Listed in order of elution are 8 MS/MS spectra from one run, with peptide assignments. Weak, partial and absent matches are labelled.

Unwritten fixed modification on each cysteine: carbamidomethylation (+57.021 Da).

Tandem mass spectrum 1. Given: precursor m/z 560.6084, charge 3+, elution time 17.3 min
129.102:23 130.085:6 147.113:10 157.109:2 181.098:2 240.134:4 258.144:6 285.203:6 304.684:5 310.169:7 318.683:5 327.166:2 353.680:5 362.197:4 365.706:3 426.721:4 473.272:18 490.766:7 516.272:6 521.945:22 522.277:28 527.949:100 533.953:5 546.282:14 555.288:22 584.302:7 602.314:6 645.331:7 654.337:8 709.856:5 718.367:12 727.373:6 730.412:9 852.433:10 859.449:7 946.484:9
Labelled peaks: y1 (147.113) | y4 (473.272) | y5 (602.314) | y6 (730.412) | y6^2+ (365.706) | y7 (859.449) | y8 (946.484) | b2 (285.203) | y1-H2O (129.102) | y1-NH3 (130.085) | y2-NH3 (258.144) | y5-H2O (584.302) | b6-H3PO4^2+ (318.683) | b7-H3PO4^2+ (362.197) | b8-H3PO4 (852.433) | b8-H3PO4^2+ (426.721) | b9-H3PO4^2+ (490.766) | b10-H3PO4^2+ (555.288) | b12-H3PO4^2+ (654.337) | b13-H3PO4^2+ (718.367) | precursor-H3PO4^3+ (527.949) | int(PTQ) (327.166)
Proposed sequence: RKPS(+79.97)NASEKEPTQK (prob. 95%)

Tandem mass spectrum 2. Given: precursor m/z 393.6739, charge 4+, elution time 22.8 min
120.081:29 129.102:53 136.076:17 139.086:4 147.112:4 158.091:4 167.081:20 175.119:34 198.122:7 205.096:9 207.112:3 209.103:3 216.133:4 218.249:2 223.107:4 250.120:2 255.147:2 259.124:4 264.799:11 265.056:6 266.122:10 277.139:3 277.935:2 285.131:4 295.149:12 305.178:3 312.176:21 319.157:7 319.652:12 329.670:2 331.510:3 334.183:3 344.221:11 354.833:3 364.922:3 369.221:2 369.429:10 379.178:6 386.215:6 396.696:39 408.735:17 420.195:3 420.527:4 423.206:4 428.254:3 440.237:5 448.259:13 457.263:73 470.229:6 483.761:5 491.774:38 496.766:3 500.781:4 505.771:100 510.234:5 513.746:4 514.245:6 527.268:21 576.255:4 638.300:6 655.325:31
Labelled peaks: y1 (175.119) | y2 (312.176) | y3 (440.237) | y4 (527.268) | y5 (655.325) | y6^2+ (396.696) | y6^3+ (264.799) | y7^2+ (470.229) | y8^2+ (513.746) | b2 (216.133) | y1-NH3 (158.091) | y2-NH3 (295.149) | y3-NH3 (423.206) | y5-NH3 (638.300) | y5-NH3^2+ (319.652) | b2-H2O (198.122) | F immonium (120.081) | Y immonium (136.076)
Proposed sequence: SKS(+79.97)YSFHQSQHR (prob. 40%) / SKSY(+79.97)SFHQSQHR (prob. 40%) / S(+79.97)KSYSFHQSQHR (prob. 20%)

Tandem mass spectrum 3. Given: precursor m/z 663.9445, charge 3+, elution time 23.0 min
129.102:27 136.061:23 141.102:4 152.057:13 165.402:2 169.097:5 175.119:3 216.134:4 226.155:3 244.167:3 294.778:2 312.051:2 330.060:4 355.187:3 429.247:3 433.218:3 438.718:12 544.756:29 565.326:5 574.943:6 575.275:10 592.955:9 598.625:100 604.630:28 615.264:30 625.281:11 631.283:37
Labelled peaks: y1 (175.119) | y5 (433.218) | y9^2+ (438.718) | y11^2+ (544.756) | b2 (169.097) | a2 (141.102) | precursor-H3PO4^3+ (631.283)
Proposed sequence: APVS(+79.97)GSRS(+79.97)PDREASGSGGR (prob. 45%) / APVSGS(+79.97)RS(+79.97)PDREASGSGGR (prob. 35%) / APVS(+79.97)GS(+79.97)RSPDREASGSGGR (prob. 5%)

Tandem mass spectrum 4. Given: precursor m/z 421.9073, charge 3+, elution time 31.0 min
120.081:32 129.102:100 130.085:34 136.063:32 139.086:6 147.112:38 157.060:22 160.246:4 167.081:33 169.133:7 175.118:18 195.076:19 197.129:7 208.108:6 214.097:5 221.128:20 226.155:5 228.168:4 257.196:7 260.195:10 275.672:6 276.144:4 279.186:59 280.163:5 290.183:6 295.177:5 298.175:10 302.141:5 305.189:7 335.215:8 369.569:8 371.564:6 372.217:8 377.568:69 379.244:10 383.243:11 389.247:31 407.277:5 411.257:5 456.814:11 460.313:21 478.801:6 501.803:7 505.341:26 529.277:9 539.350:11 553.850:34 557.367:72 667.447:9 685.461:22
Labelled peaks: y1 (147.112) | y2 (260.195) | y4 (460.313) | y5 (557.367) | y5^2+ (279.186) | y6 (685.461) | y7^2+ (407.277) | y8^2+ (456.814) | y9^2+ (505.341) | y1-H2O (129.102) | y1-NH3 (130.085) | y5-H2O (539.350) | y6-H2O (667.447) | b2-H3PO4 (157.060) | b6-H3PO4^2+ (305.189) | precursor-H3PO4^3+ (389.247) | int(PV-CO) (169.133) | int(PV) (197.129) | int(KP) (226.155) | int(VK) (228.168) | int(KK) (257.196) | int(PSL-H2O) (280.163) | int(PSL) (298.175) | int(PSLL) (411.257)
Proposed sequence: SS(+79.97)PVKKPSLLK (prob. 80%) / S(+79.97)SPVKKPSLLK (prob. 20%)

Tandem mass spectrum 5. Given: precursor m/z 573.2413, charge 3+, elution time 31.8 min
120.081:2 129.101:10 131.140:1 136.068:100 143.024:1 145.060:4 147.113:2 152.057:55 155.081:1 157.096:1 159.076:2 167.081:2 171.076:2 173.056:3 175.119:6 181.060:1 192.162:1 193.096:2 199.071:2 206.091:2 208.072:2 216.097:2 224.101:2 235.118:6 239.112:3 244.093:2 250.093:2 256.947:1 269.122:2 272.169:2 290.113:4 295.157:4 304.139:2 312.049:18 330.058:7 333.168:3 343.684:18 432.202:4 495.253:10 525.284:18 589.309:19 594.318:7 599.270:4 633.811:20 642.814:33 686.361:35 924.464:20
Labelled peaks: y1 (175.119) | y2 (272.169) | y5 (589.309) | y5^2+ (295.157) | y6 (686.361) | y6^2+ (343.684) | y8 (924.464) | b2 (173.056) | y12-H3PO4^2+ (642.814) | a2 (145.060)
Proposed sequence: DGYGS(+79.97)PHHTPPYGPR (prob. 95%)

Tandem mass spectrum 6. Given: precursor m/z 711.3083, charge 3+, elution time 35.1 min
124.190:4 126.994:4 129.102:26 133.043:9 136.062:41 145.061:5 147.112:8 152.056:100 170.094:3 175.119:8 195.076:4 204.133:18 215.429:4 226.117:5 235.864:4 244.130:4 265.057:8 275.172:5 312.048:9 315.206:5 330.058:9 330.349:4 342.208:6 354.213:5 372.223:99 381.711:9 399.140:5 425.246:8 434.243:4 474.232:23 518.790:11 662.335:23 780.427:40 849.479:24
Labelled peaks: y1 (147.112) | y2 (204.133) | y3 (275.172) | y4 (372.223) | y7^2+ (342.208) | y9^2+ (474.232) | b3 (315.206) | y1-H2O (129.102) | y4-H2O (354.213) | y9-H3PO4 (849.479) | y9-H3PO4^2+ (425.246) | int(PAG) (226.117) | C(cam) immonium (133.043)
Proposed sequence: KVSSSS(+79.97)PQSGCPS(+79.97)PTIPAGK (prob. 45%) / KVSSS(+79.97)SPQSGCPS(+79.97)PTIPAGK (prob. 15%) / KVSS(+79.97)SSPQSGCPS(+79.97)PTIPAGK (prob. 10%) / KVSSSSPQS(+79.97)GCPS(+79.97)PTIPAGK (prob. 10%)

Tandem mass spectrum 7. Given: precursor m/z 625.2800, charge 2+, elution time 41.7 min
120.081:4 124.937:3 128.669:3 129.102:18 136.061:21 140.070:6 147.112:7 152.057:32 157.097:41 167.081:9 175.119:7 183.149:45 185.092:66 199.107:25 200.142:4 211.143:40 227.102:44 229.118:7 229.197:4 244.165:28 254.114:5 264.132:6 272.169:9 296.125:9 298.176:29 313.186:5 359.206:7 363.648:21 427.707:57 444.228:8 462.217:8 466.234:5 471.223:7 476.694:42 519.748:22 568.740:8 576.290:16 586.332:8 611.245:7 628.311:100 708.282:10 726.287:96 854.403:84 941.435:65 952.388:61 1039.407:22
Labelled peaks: y1 (147.112) | y2 (244.165) | y6 (726.287) | y6^2+ (363.648) | y8 (952.388) | y8^2+ (476.694) | y9 (1039.407) | y10^2+ (568.740) | b2 (211.143) | b3 (298.176) | y1-H2O (129.102) | y3-H3PO4 (313.186) | y4-H3PO4 (444.228) | y6-H3PO4 (628.311) | y6-H2O (708.282) | y8-H3PO4 (854.403) | y8-H3PO4^2+ (427.707) | y9-H3PO4 (941.435) | y9-H3PO4^2+ (471.223) | y10-H3PO4^2+ (519.748) | a2 (183.149) | precursor-H3PO4^2+ (576.290) | int(PS-CO) (157.097) | int(PS-H2O) (167.081) | int(PS) (185.092) | int(PE-CO) (199.107) | int(PE) (227.102)
Proposed sequence: LPSPEPSMS(+79.97)PK (prob. 98%)

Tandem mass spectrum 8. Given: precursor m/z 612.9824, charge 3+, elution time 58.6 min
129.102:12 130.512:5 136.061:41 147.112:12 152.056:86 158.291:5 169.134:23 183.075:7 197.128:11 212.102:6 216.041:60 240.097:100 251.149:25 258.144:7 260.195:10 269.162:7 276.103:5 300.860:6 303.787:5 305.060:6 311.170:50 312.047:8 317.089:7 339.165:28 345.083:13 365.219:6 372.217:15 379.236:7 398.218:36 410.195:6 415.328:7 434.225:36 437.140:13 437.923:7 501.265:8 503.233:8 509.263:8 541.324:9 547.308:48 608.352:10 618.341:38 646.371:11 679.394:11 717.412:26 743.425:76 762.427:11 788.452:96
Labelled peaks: y1 (147.112) | y4 (434.225) | y5 (547.308) | y6 (646.371) | y7 (743.425) | y7^2+ (372.217) | b2 (251.149) | b3 (398.218) | b5 (608.352) | b6 (679.394) | y1-H2O (129.102) | y2-H2O (258.144) | b7-H3PO4 (762.427) | b8-H2O^2+ (503.233)
Proposed sequence: IHFPLAT(+79.97)YAPVISAEK (prob. 60%) / IHFPLATY(+79.97)APVISAEK (prob. 40%)

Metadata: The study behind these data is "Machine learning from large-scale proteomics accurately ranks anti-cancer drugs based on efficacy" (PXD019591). organism=Homo sapiens. Conditions of this sample: material: cancer cell line. Proteins were proteolysed with trypsin. Spectrometer: Q Exactive Plus.